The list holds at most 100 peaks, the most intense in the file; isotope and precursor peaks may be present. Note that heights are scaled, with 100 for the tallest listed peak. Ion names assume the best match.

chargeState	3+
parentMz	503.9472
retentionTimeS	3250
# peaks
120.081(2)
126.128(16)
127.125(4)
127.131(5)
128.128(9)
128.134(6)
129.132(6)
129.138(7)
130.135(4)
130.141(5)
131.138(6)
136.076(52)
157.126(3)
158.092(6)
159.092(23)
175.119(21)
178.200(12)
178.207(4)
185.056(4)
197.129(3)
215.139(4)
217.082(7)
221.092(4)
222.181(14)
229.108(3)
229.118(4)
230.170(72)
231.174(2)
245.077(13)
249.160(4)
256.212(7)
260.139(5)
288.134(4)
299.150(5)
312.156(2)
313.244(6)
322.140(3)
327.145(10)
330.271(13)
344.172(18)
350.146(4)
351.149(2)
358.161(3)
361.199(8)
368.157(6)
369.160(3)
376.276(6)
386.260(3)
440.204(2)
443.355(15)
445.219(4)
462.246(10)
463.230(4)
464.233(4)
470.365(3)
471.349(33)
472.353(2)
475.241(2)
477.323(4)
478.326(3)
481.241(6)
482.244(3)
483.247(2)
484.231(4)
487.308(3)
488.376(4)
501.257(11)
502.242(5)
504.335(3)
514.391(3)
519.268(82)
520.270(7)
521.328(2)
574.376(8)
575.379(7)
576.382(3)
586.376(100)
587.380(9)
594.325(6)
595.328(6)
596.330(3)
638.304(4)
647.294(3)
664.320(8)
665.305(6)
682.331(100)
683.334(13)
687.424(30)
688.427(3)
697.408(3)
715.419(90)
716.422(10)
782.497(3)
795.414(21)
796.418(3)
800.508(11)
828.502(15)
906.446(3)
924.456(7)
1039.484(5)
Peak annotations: 175.119 y(1) +R, 361.199 y(2) +W, 462.246 y(3) +T, 519.268 y(4) +G, 260.139 y(4) 2+, 682.331 y(5) +Y, 795.414 y(6) +L, 924.456 y(7) +E, 1039.484 y(8) +D, 471.349 b(2) +K(tmt)L, 586.376 b(3) +D, 715.419 b(4) +E, 828.502 b(5) +L, 158.092 y(1)-NH3, 344.172 y(2)-NH3, 445.219 y(3)-NH3, 501.257 y(4)-H2O, 502.242 y(4)-NH3, 664.320 y(5)-H2O, 665.305 y(5)-NH3, 906.446 y(7)-H2O, 697.408 b(4)-H2O, 330.271 a(1), 443.355 a(2), 687.424 a(4), 800.508 a(5), 217.082 int(DE-CO), 221.092 int(YG), 229.118 int(LD), 245.077 int(DE), 288.134 int(TW), 322.140 int(YGT), 358.161 int(LDE), 136.076 imm Y, 159.092 imm W, 230.170 whole tag, 126.128 reporter, 127.125 reporter, 127.131 reporter, 128.128 reporter, 128.134 reporter, 129.132 reporter, 129.138 reporter, 130.135 reporter, 130.141 reporter, 131.138 reporter, 231.174 whole tag 13C, 472.353 b(2) 13C, 520.270 y(4) 13C, 587.380 b(3) 13C, 683.334 y(5) 13C, 688.427 a(4) 13C, 716.422 b(4) 13C, 796.418 y(6) 13C
Proposed peptide: K(tmt)LDELYGTWR [highly likely, 90%] or (tmt)-KLDELYGTWR [less likely, 5%]
Molecular formula: C67[13C]4H109N16[15N]O19; Theoretical neutral mass: 1508.8190 Da; Precursor error: +0.5 ppm; Intensity explained: 82%; Cleavages seen: 8 of 9; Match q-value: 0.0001; Order taken from the database: K1-L2

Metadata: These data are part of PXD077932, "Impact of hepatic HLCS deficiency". The analysed material came from Mus musculus. Conditions of this sample: run type: fraction series; material: liver; genotype: Hlcs floxed; time: 24 h fasted; tmt mix: eGFP-injected control and iCre-injected Hlcs liver knockout; fraction: 4. Digestion: trypsin. Spectra were acquired by HCD fragmentation; the instrument was Orbitrap Fusion Lumos.